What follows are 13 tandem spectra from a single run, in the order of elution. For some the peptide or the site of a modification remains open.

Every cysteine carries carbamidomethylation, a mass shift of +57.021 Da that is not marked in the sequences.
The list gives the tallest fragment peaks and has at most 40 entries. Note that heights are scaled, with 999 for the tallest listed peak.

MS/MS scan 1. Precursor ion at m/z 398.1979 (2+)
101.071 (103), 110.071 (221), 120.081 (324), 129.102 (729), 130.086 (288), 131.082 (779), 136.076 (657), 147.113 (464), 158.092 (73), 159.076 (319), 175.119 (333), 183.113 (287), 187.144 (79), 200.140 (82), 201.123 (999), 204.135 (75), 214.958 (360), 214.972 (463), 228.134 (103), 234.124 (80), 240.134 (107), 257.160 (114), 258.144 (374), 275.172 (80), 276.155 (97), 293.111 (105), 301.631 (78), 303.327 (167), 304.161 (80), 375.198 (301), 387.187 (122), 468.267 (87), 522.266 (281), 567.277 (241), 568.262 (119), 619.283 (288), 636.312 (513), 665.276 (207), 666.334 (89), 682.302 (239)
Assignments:
- y1 +R, 175.119
- y2 +E, 304.161
- y3 +A, 375.198
- y4 +F, 522.266
- y5 +N, 636.312
- b2 +SA, 159.076
- y1-NH3, 158.092
- y5-NH3, 619.283
- a2, 131.082
- imm F, 120.081
What it could be:
1) SANFAER with an M+1 precursor (confidence 90%)
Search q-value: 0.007; Stretches of unproven order: S1-A2

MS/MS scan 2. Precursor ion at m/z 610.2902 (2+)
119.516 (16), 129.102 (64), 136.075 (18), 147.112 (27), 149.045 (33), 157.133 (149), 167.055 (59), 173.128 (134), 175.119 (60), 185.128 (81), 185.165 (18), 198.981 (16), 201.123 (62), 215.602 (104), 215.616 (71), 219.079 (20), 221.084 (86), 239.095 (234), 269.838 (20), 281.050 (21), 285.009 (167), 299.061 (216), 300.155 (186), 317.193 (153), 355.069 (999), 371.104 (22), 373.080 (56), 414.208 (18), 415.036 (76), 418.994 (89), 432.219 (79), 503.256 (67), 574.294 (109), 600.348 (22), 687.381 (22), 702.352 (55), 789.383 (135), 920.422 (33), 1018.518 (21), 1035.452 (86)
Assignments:
- y1 +R, 175.119
- y3 +AA, 317.193
- y4 +N[Deamidated], 432.219
- y5 +A, 503.256
- y6 +A, 574.294
- y7 +Q, 702.352
- y8 +S, 789.383
- y9 +M, 920.422
- y10 +D, 1035.452
- b2 +AL, 185.128
- b3 +D, 300.155
- y4-H2O, 414.208
- a2, 157.133
What it could be:
1) ALDMSQAAN[Deamidated]AAR (confidence 99%)
Precursor mass error: -0.4 ppm; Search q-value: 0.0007; Stretches of unproven order: A1-L2

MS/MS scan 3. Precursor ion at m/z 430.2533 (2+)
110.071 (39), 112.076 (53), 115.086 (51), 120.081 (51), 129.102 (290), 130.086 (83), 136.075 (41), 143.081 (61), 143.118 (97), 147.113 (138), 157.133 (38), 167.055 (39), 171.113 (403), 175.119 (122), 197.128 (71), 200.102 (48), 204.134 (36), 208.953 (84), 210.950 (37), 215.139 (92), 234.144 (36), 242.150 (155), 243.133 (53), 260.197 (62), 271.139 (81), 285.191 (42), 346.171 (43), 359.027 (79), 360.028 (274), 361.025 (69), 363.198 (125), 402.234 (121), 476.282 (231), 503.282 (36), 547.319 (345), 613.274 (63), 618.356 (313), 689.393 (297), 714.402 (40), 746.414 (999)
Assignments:
- y1 +R, 175.119
- y3 +TS, 363.198
- y4 +L, 476.282
- y5 +A, 547.319
- y6 +A, 618.356
- y7 +A, 689.393
- y8 +G, 746.414
- b2 +IG, 171.113
- b3 +A, 242.150
- y3-NH3, 346.171
- a2, 143.118
- AA-CO internal, 115.086
- AA internal, 143.081
- LT-H2O internal, 197.128
- GAA internal, 200.102
- LT internal, 215.139
- GAAA internal, 271.139
What it could be:
1) IGAAALTSR (confidence 99%)
Precursor mass error: -0.3 ppm; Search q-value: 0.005; Stretches of unproven order: T7-S8

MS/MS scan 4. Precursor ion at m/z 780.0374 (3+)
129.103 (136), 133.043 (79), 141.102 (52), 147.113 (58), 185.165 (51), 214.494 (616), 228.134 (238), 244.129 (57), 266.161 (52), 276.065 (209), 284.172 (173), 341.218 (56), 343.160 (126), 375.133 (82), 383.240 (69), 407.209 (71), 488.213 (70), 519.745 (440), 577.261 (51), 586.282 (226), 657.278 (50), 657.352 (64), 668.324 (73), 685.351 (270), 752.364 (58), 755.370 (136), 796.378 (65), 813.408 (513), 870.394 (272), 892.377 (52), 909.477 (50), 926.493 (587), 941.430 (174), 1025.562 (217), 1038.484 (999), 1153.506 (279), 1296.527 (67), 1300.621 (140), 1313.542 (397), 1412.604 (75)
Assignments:
- y1 +K, 147.113
- y2 +H, 284.172
- y3 +V, 383.240
- y6 +NT[Formyl]E, 755.370
- y7 +D, 870.394
- y8 +A, 941.430
- y9 +P, 1038.484
- y9++, 519.745
- y10 +D, 1153.506
- y10++, 577.261
- y11 +C, 1313.542
- y11++, 657.278
- y12 +V, 1412.604
- b2 +DK, 244.129
- b5 +DQV, 586.282
- b6 +V, 685.351
- b7 +Q, 813.408
- b7++, 407.209
- b8 +I, 926.493
- b9 +V, 1025.562
- b11 +CD, 1300.621
- y1-H2O, 129.103
- y2-H2O, 266.161
- y11-NH3, 1296.527
- b6-NH3, 668.324
- b7-NH3, 796.378
- a6, 657.352
- QV internal, 228.134
- CD internal, 276.065
- VQI internal, 341.218
- DQV internal, 343.160
- VCD internal, 375.133
- IVCD internal, 488.213
- imm C(cam), 133.043
What it could be:
1) DKDQVVQIVCDPADNT[Formyl]EVHK (confidence 85%)
Precursor mass error: -0.1 ppm; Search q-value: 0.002; Stretches of unproven order: D1-K2, D3-V5, N15-E17

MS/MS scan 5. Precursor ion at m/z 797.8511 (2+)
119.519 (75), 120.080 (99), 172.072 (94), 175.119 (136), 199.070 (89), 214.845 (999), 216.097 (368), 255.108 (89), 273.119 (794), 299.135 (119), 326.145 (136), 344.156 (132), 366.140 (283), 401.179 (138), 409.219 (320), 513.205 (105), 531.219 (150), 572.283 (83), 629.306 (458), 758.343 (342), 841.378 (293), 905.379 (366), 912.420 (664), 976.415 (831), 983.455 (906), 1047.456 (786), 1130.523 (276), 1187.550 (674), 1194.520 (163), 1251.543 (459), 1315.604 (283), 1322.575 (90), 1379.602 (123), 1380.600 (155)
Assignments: no ion series assigned
What it could be: not identified

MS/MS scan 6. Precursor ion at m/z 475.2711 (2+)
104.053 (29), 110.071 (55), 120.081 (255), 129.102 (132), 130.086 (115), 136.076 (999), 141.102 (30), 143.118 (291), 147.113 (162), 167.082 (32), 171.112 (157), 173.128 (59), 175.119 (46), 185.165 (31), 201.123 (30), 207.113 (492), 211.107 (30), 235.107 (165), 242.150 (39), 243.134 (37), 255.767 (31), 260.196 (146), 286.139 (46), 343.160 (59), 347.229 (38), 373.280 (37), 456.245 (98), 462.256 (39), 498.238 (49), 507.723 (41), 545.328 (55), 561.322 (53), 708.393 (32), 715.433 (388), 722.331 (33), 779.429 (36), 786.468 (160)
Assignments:
- y1 +K, 147.113
- y2 +L, 260.196
- y3 +S, 347.229
- y4 +N[Deamidated], 462.256
- y5 +V, 561.322
- y6 +F, 708.393
- y7 +A, 779.429
- b2 +GL, 171.112
- b3 +A, 242.150
- y1-H2O, 129.102
- y1-NH3, 130.086
- a2, 143.118
- imm F, 120.081
What it could be:
1) GLAFVN[Deamidated]SLK (confidence 99%)
Precursor mass error: -0.4 ppm; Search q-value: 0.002; Stretches of unproven order: G1-L2

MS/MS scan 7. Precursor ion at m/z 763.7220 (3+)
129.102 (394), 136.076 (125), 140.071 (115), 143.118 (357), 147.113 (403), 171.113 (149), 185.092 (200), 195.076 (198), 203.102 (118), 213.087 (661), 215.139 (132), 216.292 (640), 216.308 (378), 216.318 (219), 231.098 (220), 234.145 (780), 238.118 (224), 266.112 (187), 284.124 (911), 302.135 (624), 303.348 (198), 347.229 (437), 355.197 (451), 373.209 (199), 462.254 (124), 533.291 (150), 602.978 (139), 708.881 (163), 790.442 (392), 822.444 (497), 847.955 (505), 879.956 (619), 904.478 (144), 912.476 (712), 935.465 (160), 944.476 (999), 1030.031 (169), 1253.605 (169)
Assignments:
- y1 +K, 147.113
- y2 +S, 234.145
- y3 +L, 347.229
- y4 +D, 462.254
- y5 +A, 533.291
- y13++, 708.881
- y16++ +GGI, 822.444
- y17++ +N[Deamidated], 879.956
- y18++ +E, 944.476
- b2 +ET, 231.098
- b3 +A, 302.135
- y1-H2O, 129.102
- y16-CH4SO++, 790.442
- y17-CH4SO++, 847.955
- y18-CH4SO++, 912.476
- y18-H2O++, 935.465
- b2-H2O, 213.087
- b3-H2O, 284.124
- a2, 203.102
- AV-CO internal, 143.118
- AV internal, 171.113
What it could be:
1) ETAVEN[Deamidated]GGIGRVDM[Oxidation]PLVADLSK with an M+1 precursor (confidence 90%)
Stretches of unproven order: E1-T2, G7-I9, G10-V17

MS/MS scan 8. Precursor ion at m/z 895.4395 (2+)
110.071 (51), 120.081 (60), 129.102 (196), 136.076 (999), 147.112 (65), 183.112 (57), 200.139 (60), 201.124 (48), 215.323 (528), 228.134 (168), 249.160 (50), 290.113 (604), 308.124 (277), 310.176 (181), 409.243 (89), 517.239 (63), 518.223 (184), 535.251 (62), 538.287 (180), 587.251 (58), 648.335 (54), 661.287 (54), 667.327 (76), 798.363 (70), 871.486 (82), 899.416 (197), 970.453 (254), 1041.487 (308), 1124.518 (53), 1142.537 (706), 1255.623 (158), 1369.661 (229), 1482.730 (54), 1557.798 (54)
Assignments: no ion series assigned
What it could be: not identified

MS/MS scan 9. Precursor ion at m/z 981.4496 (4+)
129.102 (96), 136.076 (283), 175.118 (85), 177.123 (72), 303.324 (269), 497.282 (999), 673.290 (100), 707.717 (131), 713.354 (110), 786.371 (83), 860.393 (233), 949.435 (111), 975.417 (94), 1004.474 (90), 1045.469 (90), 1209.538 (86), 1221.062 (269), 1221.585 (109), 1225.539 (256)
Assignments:
- y1 +R, 175.118
- y5, 497.282
- y7 +SE, 713.354
- y8 +M[Oxidation], 860.393
- y10 +GQ, 1045.469
- y18++, 1004.474
- b6, 673.290
- b7 +L, 786.371
- b8 +Y, 949.435
- b10 +FE, 1225.539
- b21++, 1221.062
- imm Y, 136.076
What it could be:
1) TREGNDLYFEMEESNVLDKVALCYGQM[Oxidation]SEPPGAR with an M+1 precursor (confidence 90%)
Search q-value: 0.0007; Stretches of unproven order: T1-D6, F9-E10, M11-V16, L17-A21, L22-Y24, G25-Q26, S28-E29, P30-A33

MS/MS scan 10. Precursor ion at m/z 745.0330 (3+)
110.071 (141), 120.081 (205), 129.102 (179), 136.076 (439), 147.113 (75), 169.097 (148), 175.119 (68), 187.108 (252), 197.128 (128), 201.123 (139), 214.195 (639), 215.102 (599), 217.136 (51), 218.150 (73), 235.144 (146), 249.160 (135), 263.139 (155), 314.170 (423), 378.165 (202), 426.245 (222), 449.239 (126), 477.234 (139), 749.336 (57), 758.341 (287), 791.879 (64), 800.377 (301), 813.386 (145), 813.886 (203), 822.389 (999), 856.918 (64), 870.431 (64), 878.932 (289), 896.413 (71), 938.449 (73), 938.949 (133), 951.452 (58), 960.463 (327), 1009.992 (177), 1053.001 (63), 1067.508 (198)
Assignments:
- y1 +K, 147.113
- y2 +A, 218.150
- y15++, 822.389
- y16++ +I, 878.932
- y17++ +Y, 960.463
- y18++ +V, 1009.992
- y19++ +D, 1067.508
- b2 +VD, 215.102
- b3 +V, 314.170
- b4 +Y, 477.234
- y1-H2O, 129.102
- y2-NH3, 201.123
- y15-H2O++, 813.386
- y17-H2O++, 951.452
- a2, 187.108
- a4, 449.239
- PV internal, 197.128
- VY-CO internal, 235.144
- VY internal, 263.139
- DVY internal, 378.165
- imm H, 110.071
- imm F, 120.081
- imm Y, 136.076
- y15-H2O++ isotope, 813.886
What it could be:
1) VDVYIPVSVSTEGFFVTHAK with a calcium ion in place of two protons (+37.947 Da) (unlocalised) (confidence 40%)

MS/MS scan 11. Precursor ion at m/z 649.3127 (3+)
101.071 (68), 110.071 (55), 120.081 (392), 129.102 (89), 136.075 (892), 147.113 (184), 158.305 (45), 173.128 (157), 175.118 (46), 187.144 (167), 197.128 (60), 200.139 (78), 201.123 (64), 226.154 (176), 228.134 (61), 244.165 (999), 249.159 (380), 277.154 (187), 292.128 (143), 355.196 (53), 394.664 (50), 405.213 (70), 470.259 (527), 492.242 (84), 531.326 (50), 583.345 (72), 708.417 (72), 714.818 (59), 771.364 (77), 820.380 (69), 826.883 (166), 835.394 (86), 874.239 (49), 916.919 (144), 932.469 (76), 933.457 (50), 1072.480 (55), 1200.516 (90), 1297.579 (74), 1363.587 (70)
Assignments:
- y1 +K, 147.113
- y2 +P, 244.165
- y4 +PE, 470.259
- y5 +I, 583.345
- y8 +DAY, 932.469
- y11 +D[Cation:Na]EV, 1297.579
- y12++ +M, 714.818
- y13++ +L, 771.364
- y14++ +Q, 835.394
- y15++ +Y, 916.919
- b2 +IY, 277.154
- b3 +Q, 405.213
- b10, 1200.516
- b11 +Y, 1363.587
- y1-H2O, 129.102
- y2-H2O, 226.154
- y3-H2O, 355.196
- y14-NH3++, 826.883
- a2, 249.159
- YQ internal, 292.128
- imm Q, 101.071
- imm Y, 136.075
What it could be:
1) IYQLMDEVDAYIPEPK plus a sodium ion in place of a proton (+21.982 Da), site not determined (confidence 90%)

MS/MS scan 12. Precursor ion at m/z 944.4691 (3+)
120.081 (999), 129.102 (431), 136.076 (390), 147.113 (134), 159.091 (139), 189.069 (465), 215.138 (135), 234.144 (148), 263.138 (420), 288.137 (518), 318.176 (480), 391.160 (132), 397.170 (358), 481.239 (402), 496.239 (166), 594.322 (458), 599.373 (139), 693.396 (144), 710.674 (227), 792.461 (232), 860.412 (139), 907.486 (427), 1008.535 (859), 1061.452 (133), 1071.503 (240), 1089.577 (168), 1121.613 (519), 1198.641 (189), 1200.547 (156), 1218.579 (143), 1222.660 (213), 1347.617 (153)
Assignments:
- y1 +K, 147.113
- y3 +GN, 318.176
- y4 +Y, 481.239
- y5 +L, 594.322
- y6 +V, 693.396
- b2 +MG, 189.069
- b3 +V, 288.137
- y1-H2O, 129.102
- TL internal, 215.138
- FEN internal, 391.160
- imm F, 120.081
- imm Y, 136.076
What it could be:
1) MGVLGQDHYAFENFTLKDAVLYGNK with an M+1 precursor (confidence 90%)
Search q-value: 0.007; Stretches of unproven order: M1-G2, L4-A19, G23-N24

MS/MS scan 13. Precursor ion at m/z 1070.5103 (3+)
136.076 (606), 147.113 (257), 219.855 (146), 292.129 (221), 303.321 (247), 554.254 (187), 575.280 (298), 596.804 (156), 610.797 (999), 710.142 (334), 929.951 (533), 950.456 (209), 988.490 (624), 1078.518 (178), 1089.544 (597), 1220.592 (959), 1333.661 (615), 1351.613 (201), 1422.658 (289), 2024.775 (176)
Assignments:
- y1 +K, 147.113
- y9, 988.490
- y10 +T, 1089.544
- y12 +MM, 1351.613
- y13 +A, 1422.658
- b8, 950.456
- b9 +Q, 1078.518
- b10++ +A, 575.280
- b11 +A, 1220.592
- b11++, 610.797
- b12 +L, 1333.661
- b16++, 929.951
- YQ internal, 292.129
- imm Y, 136.076
What it could be:
1) INVDEHEIQAALYYQAMMTGQDAEELVK (confidence 90%)
Precursor mass error: +1.1 ppm; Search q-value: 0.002; Stretches of unproven order: I1-I8, Y13-Q15, G20-V27

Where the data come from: Conditions of this sample: organism: microbial mat metagenome (Epsilon- and Gammaproteobacteria); material: filamentous microbial biofilm; setting: shallow-water marine gas vent, about 3 m depth; extract: total protein, Laemmli buffer and urea, in-gel trypsin digest; method: label-free nanoLC-MS/MS, C18, Q Exactive HF, data-dependent acquisition. The protease used was trypsin.